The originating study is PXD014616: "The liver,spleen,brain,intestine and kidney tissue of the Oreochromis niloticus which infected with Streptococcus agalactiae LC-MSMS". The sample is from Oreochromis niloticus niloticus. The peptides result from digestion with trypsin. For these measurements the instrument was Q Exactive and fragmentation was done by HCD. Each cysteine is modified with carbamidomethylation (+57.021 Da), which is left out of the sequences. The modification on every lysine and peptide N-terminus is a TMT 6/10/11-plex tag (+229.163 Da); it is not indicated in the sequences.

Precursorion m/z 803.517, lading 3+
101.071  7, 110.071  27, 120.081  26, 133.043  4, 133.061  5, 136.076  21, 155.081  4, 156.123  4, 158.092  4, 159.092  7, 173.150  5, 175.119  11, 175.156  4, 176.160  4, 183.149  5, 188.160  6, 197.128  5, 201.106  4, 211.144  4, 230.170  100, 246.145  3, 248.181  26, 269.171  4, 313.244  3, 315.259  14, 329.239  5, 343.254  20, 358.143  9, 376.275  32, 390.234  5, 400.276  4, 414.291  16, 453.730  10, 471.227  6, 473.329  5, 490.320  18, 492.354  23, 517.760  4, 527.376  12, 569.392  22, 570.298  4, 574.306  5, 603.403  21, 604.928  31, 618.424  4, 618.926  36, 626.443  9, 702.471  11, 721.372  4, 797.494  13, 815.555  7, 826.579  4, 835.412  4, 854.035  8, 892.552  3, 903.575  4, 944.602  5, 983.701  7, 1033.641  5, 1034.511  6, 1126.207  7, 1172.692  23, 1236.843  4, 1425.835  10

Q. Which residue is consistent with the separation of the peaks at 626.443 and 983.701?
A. Subtraction gives 357.258, which matches the residue mass of lysine (K) with a TMT 6/10/11-plex tag (357.258).

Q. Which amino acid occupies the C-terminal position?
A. Lysine, written K.

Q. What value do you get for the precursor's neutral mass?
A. The expression (m/z − 1.00728) × 3 evaluates to 2407.529 Da.

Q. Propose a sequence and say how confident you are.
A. IAIVKPGVPMEIVLNK
Reliability: 99%
Competing matches: -

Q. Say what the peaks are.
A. 155.081 = internal-PG | 197.128 = internal-VP | 230.170 = tag ion | 315.259 = a1 | 343.254 = b1 | 358.143 = internal-PME | 376.275 = y1 | 414.291 = b2 | 471.227 = internal-PMEI | 490.320 = y2 | 492.354 = b5++ | 527.376 = b3 | 569.392 = b7++ | 570.298 = internal-PMEIV | 603.403 = y3 | 618.926 = b8++ | 626.443 = b4 | 702.471 = y4 | 797.494 = b11++ | 815.555 = y5 | 854.035 = b12++ | 903.575 = b13++ | 944.602 = y6 | 983.701 = b5 | 1033.641 = y15++ | 1172.692 = y8 | 1236.843 = b8 | 1425.835 = y11

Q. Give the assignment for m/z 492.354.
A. It is b5++ at m/z 492.354: the first 5 residues (IAIVK), charge 2+.